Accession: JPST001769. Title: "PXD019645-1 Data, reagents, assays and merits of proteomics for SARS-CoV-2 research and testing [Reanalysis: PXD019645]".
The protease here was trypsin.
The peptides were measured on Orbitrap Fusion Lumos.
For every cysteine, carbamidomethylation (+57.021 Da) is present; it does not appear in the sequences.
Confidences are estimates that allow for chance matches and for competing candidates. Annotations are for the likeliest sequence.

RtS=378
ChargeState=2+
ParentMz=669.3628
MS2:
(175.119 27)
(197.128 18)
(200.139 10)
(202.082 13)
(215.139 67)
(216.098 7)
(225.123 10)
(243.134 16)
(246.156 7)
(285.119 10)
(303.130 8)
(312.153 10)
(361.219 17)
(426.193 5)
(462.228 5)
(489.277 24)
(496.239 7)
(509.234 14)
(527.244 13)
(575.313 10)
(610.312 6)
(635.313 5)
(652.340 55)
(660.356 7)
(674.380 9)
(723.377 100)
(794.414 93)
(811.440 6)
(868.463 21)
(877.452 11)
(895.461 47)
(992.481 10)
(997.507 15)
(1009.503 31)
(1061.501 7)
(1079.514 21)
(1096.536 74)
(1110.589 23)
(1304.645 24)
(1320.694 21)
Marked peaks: 175.12 -> y1, 200.14 -> a2, 246.16 -> y2, 462.23 -> y4, 575.31 -> y5, 660.36 -> parent-H2O^2, 674.38 -> y6, 794.41 -> y7-NH3, 811.44 -> y7, 868.46 -> y8, 997.51 -> y9, 1110.59 -> y10
Ranked matches:
  QVLEGHVLSEAR (prob. 0.99)
Modified residues: none
Monoisotopic mass: 1336.7099 Da
Precursor mass error: +0.8 ppm
Explained intensity: 26%
Measured neutral mass: 1336.711 Da
Order taken from the database: Q1-V2, S9-E10